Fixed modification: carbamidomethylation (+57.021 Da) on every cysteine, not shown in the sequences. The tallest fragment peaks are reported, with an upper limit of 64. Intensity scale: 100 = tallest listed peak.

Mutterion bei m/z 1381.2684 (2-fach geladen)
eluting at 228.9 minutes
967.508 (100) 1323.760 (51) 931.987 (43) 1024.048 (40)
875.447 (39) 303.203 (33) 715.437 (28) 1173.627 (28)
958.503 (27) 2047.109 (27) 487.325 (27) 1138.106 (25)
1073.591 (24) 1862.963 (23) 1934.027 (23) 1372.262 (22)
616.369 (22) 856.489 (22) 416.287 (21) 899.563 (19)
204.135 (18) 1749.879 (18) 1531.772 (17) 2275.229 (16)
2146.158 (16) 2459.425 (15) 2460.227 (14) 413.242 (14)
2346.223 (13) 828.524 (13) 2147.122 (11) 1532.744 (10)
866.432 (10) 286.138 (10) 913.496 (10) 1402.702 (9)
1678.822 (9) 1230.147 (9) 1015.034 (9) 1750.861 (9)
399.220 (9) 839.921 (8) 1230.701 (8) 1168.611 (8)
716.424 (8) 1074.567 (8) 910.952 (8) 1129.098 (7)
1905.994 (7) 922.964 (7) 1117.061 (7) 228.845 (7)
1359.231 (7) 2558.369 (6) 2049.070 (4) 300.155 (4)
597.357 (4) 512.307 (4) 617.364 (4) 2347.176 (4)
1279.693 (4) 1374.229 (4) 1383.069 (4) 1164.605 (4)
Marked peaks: 967.508 -> b19^2+ | 1323.760 -> y26^2+ | 931.987 -> b18^2+ | 1024.048 -> b20^2+ | 875.447 -> b17^2+ | 303.203 -> y3 | 715.437 -> y7 | 1173.627 -> b23^2+ | 958.503 -> b19-H2O^2+ | 2047.109 -> b20 | 487.325 -> y5 | 1138.106 -> b22^2+ | 1073.591 -> b21^2+ | 1862.963 -> b18 | 1934.027 -> b19 | 1372.262 -> parent-H2O^2+ | 616.369 -> y6 | 856.489 -> b8 | 416.287 -> y4 | 899.563 -> y9 | 204.135 -> y2 | 1749.879 -> b17 | 1531.772 -> b15 | 2275.229 -> b22 | 2146.158 -> b21 | 413.242 -> internal AIVE | 2346.223 -> b23 | 828.524 -> y8 | 866.432 -> b17-H2O^2+ | 286.138 -> b3 | 913.496 -> b9 | 1678.822 -> b16 | 1230.147 -> b24^2+ | 1015.034 -> b20-H2O^2+ | 399.220 -> b4 | 839.921 -> b16^2+ | 1168.611 -> b12 | 1129.098 -> b22-H2O^2+ | 1905.994 -> y19 | 922.964 -> b18-H2O^2+ | 2558.369 -> b25 | 300.155 -> internal VEA | 512.307 -> b5 | 1279.693 -> b25^2+ | 1164.605 -> b23-H2O^2+
Ranking:
1. DGLILTSRGPGTSFEFALAIVEALVGK	0.99
Mods: none
Calculated monoisotopic mass: 2760.5062 Da
Precursor error: +5.8 ppm
Matched intensity: 86%
Protein: Parkinson disease protein 7 homolog (Park7, Q99LX0)
Protein positions: 149-175
Taxon: Mus musculus
Stretches of unproven order: G2-L3, T6-R8, P10-T12, S13-E15, G26-K27

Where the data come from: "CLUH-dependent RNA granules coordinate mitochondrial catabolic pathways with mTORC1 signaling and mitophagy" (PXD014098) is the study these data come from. The sample comes from Mus musculus. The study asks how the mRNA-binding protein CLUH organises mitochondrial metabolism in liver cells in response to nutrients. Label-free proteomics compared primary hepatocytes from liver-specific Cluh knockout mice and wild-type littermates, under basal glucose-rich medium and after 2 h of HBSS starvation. Sample conditions: material: primary hepatocytes; genotype: liver-specific Cluh knockout. The digesting enzyme was trypsin. Spectra were recorded on Q Exactive using HCD fragmentation.